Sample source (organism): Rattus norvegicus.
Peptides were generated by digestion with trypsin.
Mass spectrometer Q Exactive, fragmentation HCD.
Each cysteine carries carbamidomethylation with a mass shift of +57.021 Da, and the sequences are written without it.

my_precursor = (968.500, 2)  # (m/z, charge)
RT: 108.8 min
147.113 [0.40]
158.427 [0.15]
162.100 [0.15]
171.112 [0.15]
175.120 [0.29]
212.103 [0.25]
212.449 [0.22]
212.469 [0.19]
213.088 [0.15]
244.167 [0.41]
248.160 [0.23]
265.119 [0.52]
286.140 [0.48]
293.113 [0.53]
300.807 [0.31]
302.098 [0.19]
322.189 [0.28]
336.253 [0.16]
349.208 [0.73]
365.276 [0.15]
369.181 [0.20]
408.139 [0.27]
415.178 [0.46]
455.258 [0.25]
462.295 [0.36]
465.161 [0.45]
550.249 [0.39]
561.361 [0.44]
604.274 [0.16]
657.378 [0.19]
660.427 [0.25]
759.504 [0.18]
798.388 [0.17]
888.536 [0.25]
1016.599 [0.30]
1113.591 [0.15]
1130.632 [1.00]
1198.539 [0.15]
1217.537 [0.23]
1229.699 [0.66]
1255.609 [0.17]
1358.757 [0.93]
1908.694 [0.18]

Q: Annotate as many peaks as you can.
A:
147.113 y1
171.112 internal GI
248.160 y2
265.119 a2
286.140 internal DGI
293.113 b2
302.098 internal EDG
349.208 y3
408.139 b3
462.295 y4
465.161 b4
561.361 y5
660.427 y6
759.504 y7
888.536 y8
1016.599 y9
1130.632 y10
1229.699 y11
1358.757 y12

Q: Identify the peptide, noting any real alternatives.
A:
- YEDGIEVNQEVVVITTK (almost certain, 99%)

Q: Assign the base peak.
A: The ion observed at m/z 1130.632 is y10. It represents the last 10 residues (NQEVVVITTK), charge 1+.